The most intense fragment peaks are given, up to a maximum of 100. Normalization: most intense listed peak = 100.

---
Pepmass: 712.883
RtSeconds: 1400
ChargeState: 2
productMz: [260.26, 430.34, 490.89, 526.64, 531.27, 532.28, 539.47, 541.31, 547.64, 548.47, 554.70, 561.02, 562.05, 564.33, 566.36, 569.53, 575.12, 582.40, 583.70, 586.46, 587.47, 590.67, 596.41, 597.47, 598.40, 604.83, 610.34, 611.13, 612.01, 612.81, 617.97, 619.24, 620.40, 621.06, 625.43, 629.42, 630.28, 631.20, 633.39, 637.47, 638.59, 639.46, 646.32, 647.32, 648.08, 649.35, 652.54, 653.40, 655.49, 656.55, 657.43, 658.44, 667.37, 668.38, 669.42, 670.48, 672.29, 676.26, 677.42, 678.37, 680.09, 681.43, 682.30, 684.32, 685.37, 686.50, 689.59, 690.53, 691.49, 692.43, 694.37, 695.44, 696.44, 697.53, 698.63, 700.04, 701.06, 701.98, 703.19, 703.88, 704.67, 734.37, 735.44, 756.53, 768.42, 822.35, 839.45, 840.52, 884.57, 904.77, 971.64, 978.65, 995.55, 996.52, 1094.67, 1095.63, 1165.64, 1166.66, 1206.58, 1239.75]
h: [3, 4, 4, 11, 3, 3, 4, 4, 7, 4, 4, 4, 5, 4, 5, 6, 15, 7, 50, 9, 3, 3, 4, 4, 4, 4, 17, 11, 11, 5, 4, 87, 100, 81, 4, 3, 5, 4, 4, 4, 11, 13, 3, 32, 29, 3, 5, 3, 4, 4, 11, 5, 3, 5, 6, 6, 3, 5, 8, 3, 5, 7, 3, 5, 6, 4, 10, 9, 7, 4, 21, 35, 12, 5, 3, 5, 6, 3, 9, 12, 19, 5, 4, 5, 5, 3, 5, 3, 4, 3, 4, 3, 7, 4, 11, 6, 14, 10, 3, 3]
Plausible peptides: {"ANPGNSQVARVAAGL": 0.99}
Modifications: none
Molecular formula: C59H101N21O20
Share of listed intensity explained: 42%
Cleavages seen: 11 of 14
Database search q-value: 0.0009
Protein match: Importin subunit beta-1 (KPNB1, Q14974)
Species: Homo sapiens
Observed mass: 1423.751 Da
Labelled peaks: 620.40 (y13^2), 619.24 (b13^2), 583.70 (b12^2), 647.32 (b14^2), 1165.64 (b12), 703.88 (precursor-18^2), 657.43 (y7), 1094.67 (b11), 1166.66 (b12 iso1), 586.46 (y6), 995.55 (b10), 1095.63 (b11 iso1), 669.42 (b7), 839.45 (b9), 658.44 (y7 iso1), 756.53 (y8), 768.42 (b8), 971.64 (y10), 996.52 (b10 iso1), 884.57 (y9), 541.31 (b6), 430.34 (y5), 260.26 (y3), 822.35 (b9-17), 587.47 (y6 iso1), 1239.75 (y13), 840.52 (b9 iso1)

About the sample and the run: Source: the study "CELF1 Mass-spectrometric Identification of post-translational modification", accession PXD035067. Source species: Homo sapiens. The sample: strain: MCF-10A; material: cells, GFP-CELF1 immunoprecipitate gel band; genotype: overexpression of GFP-tagged wild-type CELF1; extract: chymotrypsin digest. Protease used: chymotrypsin. Instrument: Orbitrap Fusion Lumos, CID. MS2 resolution: low (0.5 m/z tolerance).